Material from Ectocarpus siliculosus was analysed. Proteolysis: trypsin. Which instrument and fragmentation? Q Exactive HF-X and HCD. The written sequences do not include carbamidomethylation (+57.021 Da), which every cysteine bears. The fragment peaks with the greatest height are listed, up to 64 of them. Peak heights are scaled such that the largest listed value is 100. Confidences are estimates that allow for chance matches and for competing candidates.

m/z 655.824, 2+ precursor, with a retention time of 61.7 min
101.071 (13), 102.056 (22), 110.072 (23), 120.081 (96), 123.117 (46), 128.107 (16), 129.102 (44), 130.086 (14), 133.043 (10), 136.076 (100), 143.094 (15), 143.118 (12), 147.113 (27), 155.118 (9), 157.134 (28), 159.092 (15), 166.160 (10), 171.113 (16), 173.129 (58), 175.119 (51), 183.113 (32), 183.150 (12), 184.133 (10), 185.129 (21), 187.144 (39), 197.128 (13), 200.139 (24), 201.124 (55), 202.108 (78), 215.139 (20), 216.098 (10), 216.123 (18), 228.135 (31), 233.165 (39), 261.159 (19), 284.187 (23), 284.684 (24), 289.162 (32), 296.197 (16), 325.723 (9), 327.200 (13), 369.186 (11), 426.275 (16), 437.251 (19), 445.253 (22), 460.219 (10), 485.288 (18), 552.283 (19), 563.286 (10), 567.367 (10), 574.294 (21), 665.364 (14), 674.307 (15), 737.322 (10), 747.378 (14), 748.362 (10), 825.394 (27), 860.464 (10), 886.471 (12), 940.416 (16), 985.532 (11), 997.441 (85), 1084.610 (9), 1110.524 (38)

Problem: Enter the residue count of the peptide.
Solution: 11 residues in total.

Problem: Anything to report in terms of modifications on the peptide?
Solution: The answer is no.

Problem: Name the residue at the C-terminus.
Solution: Arginine, symbol R.

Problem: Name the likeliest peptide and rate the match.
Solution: VTLGDCLDYVR - 99%

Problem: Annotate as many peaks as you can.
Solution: 133.043 (imm. C(cam)), 136.076 (imm. Y), 173.129 (a2), 175.119 (y1), 183.113 (b2-H2O), 201.124 (b2), 296.197 (b3-H2O), 437.251 (y3), 552.283 (y4), 665.364 (y5), 825.394 (y6), 940.416 (y7), 997.441 (y8), 1110.524 (y9)

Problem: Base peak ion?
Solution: The identity of the m/z 136.076 peak is imm. Y: the immonium ion of tyrosine.

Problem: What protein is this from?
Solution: Tryptophan synthase (Esi_0036_0051, D8LLB1), residues 135 to 145.

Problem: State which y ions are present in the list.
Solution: y1, y3, y4, y5, y6, y7, y8 and y9.

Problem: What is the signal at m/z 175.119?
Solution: The ion y1 accounts for m/z 175.119: the last residue (R), charge 1+.